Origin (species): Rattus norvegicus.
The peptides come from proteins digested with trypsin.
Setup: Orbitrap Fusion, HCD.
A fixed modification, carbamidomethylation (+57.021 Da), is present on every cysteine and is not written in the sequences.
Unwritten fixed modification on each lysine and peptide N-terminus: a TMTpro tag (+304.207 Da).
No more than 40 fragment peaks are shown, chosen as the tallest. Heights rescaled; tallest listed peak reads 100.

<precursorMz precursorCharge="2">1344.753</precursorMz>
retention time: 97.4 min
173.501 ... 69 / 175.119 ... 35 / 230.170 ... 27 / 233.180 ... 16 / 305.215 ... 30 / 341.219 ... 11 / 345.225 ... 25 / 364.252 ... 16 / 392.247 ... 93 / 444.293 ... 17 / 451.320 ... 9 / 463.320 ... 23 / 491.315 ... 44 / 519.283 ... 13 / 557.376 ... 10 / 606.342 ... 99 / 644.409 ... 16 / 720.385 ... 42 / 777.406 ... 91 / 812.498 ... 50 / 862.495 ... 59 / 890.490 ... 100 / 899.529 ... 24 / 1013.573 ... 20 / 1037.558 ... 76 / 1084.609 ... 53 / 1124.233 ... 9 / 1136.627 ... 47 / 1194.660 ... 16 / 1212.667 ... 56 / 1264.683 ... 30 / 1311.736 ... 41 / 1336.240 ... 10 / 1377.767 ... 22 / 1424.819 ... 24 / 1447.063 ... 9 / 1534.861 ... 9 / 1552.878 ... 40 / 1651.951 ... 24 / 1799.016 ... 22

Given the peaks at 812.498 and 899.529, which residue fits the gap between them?
The separation is 87.031, consistent with serine (S) at residue mass 87.032.

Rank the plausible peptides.
SVDNGIFVQLVQANSPASLVGLR [secure, 99%]

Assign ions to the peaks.
y1+	175.119
y3+	345.225
y4+	444.293
y5+	557.376
y6+	644.409
y8+	812.498
y9+	899.529
y10+	1013.573
y11+	1084.609
y12+	1212.667
y13+	1311.736
y14+	1424.819
y15+	1552.878
y16+	1651.951
y17+	1799.016
b1+	392.247
b2+	491.315
b3+	606.342
b4+	720.385
b5+	777.406
b6+	890.490
b7+	1037.558
b8+	1136.627
b9+	1264.683
b10+	1377.767
y12-H2O+	1194.660
y15-H2O+	1534.861
a1+	364.252
a2+	463.320
a6+	862.495
parent-NH3++	1336.240
int. VQL	341.219
cleaved tag	305.215

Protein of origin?
Syntenin-1 (Sdcbp, Q9JI92), residues 133 to 155.

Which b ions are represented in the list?
b1, b2, b3, b4, b5, b6, b7, b8, b9 and b10.

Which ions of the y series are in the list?
y1, y3, y4, y5, y6, y8, y9, y10, y11, y12, y13, y14, y15, y16 and y17.

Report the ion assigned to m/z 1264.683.
At m/z 1264.683 the ion is b9+, which denotes the first 9 residues (SVDNGIFVQ), charge 1+.